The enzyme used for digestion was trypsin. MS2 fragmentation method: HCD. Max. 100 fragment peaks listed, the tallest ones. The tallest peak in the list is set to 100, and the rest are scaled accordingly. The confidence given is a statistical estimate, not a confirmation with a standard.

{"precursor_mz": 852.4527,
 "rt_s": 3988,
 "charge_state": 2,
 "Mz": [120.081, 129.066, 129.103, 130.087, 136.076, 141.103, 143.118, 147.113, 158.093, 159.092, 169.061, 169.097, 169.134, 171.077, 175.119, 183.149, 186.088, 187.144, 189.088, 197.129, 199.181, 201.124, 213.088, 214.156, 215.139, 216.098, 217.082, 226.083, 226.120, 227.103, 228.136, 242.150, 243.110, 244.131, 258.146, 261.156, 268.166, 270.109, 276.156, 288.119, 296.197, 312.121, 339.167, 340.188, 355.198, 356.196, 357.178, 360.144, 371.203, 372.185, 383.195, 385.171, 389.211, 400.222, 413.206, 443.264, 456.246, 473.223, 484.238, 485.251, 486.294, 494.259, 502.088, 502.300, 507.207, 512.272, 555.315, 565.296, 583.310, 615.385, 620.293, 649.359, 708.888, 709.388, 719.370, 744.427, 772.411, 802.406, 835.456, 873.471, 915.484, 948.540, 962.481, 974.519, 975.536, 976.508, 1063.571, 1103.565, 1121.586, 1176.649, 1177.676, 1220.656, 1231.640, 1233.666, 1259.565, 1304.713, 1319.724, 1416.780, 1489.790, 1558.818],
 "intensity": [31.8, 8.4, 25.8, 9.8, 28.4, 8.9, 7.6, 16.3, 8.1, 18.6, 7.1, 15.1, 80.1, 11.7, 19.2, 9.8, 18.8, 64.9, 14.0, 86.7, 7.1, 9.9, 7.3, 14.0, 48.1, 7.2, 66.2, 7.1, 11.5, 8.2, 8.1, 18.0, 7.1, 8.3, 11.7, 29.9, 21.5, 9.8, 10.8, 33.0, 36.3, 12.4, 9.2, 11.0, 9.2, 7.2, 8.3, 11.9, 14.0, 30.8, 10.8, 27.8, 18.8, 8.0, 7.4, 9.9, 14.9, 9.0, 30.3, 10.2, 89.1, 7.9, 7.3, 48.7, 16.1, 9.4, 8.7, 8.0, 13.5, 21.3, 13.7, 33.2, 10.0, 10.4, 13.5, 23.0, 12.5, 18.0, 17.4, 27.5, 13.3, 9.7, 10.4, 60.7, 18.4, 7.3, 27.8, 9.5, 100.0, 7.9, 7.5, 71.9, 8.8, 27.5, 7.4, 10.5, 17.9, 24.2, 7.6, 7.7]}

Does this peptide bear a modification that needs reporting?
None.

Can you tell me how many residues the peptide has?
Number of residues: 15.

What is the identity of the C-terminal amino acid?
K, lysine.

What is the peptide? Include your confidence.
TDAPVVFTEEILQNK
Estimated confidence: 0.99
Close rivals: none found

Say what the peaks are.
y1	147.11
y2	261.16
y3	389.21
y4	502.30
y5	615.39
y6	744.43
y7	873.47
y8	974.52
y9	1121.59
y10	1220.66
y11	1319.72
y12	1416.78
y12^2+	708.89
b2	217.08
b3	288.12
b4	385.17
b5	484.24
b6	583.31
y1-H2O	129.10
y1-NH3	130.09
y2-NH3	244.13
y3-H2O	371.20
y3-NH3	372.19
b3-H2O	270.11
b6-H2O	565.30
a2	189.09
a4	357.18
a5	456.25
a6	555.32
int APV	268.17
int PVV	296.20
int LQN	356.20
int DAPV	383.20
int PVVF	443.26
int TEEI	473.22
int FTEE	507.21
imm F	120.08
y12^2+ isotope	709.39

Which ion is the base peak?
The peak at m/z 1121.586 comes from y9, that is, the last 9 residues (FTEEILQNK), charge 1+.

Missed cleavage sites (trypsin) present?
No site was missed.

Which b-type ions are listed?
b2, b3, b4, b5 and b6.